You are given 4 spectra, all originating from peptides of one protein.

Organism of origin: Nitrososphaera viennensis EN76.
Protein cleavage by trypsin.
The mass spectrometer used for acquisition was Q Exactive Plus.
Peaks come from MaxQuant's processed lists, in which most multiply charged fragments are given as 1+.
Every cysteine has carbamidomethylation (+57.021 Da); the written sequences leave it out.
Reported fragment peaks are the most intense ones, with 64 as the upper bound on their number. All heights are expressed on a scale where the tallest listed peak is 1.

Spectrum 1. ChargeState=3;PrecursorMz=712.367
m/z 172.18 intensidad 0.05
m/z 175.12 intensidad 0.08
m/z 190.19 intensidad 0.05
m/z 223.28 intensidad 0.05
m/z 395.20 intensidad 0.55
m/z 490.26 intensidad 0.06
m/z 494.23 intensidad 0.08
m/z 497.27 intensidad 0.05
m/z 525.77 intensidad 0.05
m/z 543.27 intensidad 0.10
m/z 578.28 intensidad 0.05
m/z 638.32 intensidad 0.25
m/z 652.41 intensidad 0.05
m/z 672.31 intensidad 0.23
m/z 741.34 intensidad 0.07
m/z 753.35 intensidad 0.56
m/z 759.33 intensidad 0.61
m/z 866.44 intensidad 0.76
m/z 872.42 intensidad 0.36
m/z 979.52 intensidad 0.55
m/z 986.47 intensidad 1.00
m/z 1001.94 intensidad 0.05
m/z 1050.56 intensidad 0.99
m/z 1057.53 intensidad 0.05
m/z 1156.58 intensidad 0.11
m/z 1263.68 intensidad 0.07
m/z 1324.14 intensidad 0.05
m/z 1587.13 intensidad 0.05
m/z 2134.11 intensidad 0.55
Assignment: RNAGTGDSINVAIIDKDGYR - very strong
Identified fragments:
  175.12 y(1)
  395.20 y(3)
  638.32 y(5)
  753.35 y(6)
  866.44 y(7)
  979.52 y(8)
  490.26 y(8)^2+
  1050.56 y(9)
  1263.68 y(11)
  672.31 b(7)
  759.33 b(8)
  872.42 b(9)
  986.47 b(10)
  543.27 b(11)^2+
  1156.58 b(12)
  741.34 b(8)-H2O

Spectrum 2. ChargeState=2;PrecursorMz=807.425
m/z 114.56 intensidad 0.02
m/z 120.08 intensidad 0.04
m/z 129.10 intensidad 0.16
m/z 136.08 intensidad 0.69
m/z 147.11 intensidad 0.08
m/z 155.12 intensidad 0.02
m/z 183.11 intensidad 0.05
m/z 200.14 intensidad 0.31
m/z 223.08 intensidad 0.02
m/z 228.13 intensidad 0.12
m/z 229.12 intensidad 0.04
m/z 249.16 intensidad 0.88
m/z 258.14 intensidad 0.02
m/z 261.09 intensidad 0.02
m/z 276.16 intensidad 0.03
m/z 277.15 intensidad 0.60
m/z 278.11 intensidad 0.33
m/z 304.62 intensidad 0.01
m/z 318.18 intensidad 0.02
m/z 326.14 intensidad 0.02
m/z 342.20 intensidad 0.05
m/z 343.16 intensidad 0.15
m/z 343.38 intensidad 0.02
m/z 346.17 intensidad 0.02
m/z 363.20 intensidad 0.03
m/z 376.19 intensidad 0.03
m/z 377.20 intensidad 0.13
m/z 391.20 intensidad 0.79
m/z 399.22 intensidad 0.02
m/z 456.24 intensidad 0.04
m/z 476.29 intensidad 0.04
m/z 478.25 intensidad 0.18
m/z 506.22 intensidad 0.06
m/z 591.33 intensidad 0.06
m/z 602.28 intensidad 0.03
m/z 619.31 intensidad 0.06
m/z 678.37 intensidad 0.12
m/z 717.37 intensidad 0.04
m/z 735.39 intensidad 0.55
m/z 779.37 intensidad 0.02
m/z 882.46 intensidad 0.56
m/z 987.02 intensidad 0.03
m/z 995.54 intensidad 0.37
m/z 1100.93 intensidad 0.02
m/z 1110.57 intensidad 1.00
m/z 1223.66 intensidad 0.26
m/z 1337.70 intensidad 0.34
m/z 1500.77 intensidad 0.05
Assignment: IYNIDLFGSLTTEK - very strong
Identified fragments:
  147.11 y(1)
  276.16 y(2)
  377.20 y(3)
  478.25 y(4)
  591.33 y(5)
  678.37 y(6)
  735.39 y(7)
  882.46 y(8)
  995.54 y(9)
  1110.57 y(10)
  1223.66 y(11)
  1337.70 y(12)
  277.15 b(2)
  391.20 b(3)
  619.31 b(5)
  129.10 y(1)-H2O
  258.14 y(2)-H2O
  717.37 y(7)-H2O
  602.28 b(5)-NH3
  249.16 a(2)
  363.20 a(3)
  200.14 internal NI-CO
  228.13 internal NI
  229.12 internal ID
  278.11 internal YN
  318.18 internal LFG
  342.20 internal IDL
  343.16 internal NID
  376.19 internal DLF
  456.24 internal NIDL
  506.22 internal YNID
  120.08 imm F
  136.08 imm Y

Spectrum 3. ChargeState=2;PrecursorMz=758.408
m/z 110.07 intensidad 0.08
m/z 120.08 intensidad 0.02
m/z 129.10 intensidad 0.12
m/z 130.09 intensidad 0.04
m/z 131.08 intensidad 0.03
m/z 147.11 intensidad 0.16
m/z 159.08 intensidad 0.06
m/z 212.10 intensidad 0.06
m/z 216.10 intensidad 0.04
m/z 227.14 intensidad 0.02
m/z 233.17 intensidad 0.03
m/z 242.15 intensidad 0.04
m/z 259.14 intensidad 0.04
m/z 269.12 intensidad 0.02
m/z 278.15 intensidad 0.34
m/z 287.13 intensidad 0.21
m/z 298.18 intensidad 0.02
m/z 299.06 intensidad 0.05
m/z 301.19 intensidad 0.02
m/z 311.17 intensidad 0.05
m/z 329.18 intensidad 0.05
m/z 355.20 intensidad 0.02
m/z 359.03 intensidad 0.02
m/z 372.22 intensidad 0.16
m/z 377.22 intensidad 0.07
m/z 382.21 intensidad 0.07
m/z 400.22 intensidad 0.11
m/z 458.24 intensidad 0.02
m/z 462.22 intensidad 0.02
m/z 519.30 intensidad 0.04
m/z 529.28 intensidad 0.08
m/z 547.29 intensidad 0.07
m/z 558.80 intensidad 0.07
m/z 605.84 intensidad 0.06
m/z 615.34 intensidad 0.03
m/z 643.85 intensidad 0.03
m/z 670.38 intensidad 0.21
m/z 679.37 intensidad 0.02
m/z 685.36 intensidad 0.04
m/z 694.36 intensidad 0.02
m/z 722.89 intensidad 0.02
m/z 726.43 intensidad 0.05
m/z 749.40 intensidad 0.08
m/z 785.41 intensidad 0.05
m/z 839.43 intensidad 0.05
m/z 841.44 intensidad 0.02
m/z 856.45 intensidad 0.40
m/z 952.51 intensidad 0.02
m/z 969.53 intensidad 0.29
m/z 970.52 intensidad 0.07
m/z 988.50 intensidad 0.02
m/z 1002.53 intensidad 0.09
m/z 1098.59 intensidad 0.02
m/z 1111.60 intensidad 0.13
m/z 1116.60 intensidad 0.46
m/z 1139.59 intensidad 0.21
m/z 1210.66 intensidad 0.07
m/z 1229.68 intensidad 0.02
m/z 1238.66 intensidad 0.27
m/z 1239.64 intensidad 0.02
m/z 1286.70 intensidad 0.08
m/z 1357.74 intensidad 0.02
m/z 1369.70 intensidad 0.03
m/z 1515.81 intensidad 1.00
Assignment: ASAGLFIADRHVMK - very strong
Identified fragments:
  147.11 y(1)
  278.15 y(2)
  377.22 y(3)
  670.38 y(5)
  785.41 y(6)
  856.45 y(7)
  969.53 y(8)
  1116.60 y(9)
  558.80 y(9)^2+
  1229.68 y(10)
  615.34 y(10)^2+
  1286.70 y(11)
  643.85 y(11)^2+
  1357.74 y(12)
  679.37 y(12)^2+
  722.89 y(13)^2+
  159.08 b(2)
  287.13 b(4)
  400.22 b(5)
  547.29 b(6)
  1002.53 b(10)
  1139.59 b(11)
  1238.66 b(12)
  1369.70 b(13)
  685.36 b(13)^2+
  129.10 y(1)-H2O
  130.09 y(1)-NH3
  952.51 y(8)-NH3
  1098.59 y(9)-H2O
  212.10 b(3)-H2O
  269.12 b(4)-H2O
  382.21 b(5)-H2O
  529.28 b(6)-H2O
  131.08 a(2)
  259.14 a(4)
  372.22 a(5)
  519.30 a(6)
  1111.60 a(11)
  1210.66 a(12)
  749.40 prec-H2O^2+
  1515.81 prec
  216.10 internal SAG
  242.15 internal AGL
  329.18 internal SAGL
  110.07 imm H
  120.08 imm F

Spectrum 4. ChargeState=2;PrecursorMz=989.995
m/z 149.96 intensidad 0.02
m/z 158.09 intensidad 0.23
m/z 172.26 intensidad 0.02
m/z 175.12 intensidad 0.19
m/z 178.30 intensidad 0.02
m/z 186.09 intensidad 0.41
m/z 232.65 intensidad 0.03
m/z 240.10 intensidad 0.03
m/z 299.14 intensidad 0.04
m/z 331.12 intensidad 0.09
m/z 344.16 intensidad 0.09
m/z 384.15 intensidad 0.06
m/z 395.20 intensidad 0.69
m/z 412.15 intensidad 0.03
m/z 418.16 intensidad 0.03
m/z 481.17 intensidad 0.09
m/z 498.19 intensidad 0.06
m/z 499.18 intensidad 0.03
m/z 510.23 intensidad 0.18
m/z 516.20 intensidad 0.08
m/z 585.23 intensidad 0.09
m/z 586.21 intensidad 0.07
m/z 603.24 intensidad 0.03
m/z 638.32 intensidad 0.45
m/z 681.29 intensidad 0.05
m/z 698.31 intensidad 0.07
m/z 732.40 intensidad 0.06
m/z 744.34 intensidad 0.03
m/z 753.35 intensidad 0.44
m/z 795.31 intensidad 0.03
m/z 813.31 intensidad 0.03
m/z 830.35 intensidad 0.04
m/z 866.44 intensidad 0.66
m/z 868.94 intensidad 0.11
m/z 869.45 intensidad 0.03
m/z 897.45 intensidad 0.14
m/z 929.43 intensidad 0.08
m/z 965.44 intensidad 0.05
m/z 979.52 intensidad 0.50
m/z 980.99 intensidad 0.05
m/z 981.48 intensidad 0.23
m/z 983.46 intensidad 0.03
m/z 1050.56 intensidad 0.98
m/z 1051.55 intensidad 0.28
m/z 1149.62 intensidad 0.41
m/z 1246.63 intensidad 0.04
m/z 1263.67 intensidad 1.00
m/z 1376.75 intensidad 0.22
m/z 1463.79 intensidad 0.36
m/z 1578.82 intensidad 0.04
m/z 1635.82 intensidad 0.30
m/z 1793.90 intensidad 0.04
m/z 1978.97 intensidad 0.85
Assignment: NAGTGDSINVAIIDKDGYR - very strong
Identified fragments:
  175.12 y(1)
  395.20 y(3)
  510.23 y(4)
  638.32 y(5)
  753.35 y(6)
  866.44 y(7)
  979.52 y(8)
  1050.56 y(9)
  1149.62 y(10)
  1263.67 y(11)
  1376.75 y(12)
  1463.79 y(13)
  732.40 y(13)^2+
  1578.82 y(14)
  1635.82 y(15)
  868.94 y(16)^2+
  1793.90 y(17)
  897.45 y(17)^2+
  186.09 b(2)
  344.16 b(4)
  516.20 b(6)
  603.24 b(7)
  830.35 b(9)
  929.43 b(10)
  1246.63 y(11)-NH3
  384.15 b(5)-NH3
  498.19 b(6)-H2O
  499.18 b(6)-NH3
  585.23 b(7)-H2O
  586.21 b(7)-NH3
  698.31 b(8)-H2O
  983.46 b(11)-NH3
  158.09 a(2)
  980.99 prec-H2O^2+
  981.48 prec-NH3^2+
  1978.97 prec
  331.12 internal GTGD

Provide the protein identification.
Proteasome subunit beta (psmB2, A0A060HI51).

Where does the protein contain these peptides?
ASAGLFIADRHVMK (39-52), IYNIDLFGSLTTEK (131-144), RNAGTGDSINVAIIDKDGYR (186-205), NAGTGDSINVAIIDKDGYR (187-205).

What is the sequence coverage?
48 of its 219 residues (22%).